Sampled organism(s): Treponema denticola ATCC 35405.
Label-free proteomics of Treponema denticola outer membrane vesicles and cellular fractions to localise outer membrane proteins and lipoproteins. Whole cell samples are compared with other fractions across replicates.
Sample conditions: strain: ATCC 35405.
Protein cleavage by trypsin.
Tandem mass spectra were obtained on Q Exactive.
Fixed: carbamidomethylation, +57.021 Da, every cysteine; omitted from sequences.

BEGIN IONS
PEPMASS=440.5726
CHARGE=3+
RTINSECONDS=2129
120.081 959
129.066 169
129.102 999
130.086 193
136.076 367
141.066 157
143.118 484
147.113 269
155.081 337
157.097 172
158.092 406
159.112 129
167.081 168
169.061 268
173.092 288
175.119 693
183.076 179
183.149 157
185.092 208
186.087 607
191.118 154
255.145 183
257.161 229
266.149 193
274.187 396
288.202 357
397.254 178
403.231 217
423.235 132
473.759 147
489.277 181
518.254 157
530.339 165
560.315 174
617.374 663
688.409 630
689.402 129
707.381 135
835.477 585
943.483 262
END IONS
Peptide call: EAVGQFASQVRK, probability 0.99
Calculated mass: 1318.6993 Da; Mass error: -2.6 ppm; Cleavages seen: 6 of 11; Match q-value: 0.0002; From protein: Large ribosomal subunit protein uL6 (rplF, Q73PL7); Organism: Treponema denticola; Measured neutral mass: 1318.696 Da; Order not fixed by the main ion series: E1-A2, V3-Q5, Q9-R11
Fragment ions: 147.11 y1 +K | 530.34 y4 +QVR | 617.37 y5 +S | 688.41 y6 +A | 835.48 y7 +F | 560.32 y10++ +VGQ | 129.10 y1-H2O | 130.09 y1-NH3 | 257.16 y4-NH3++ | 473.76 y8-NH3++ | 183.08 b2-H2O | 173.09 a2 | 120.08 imm(F)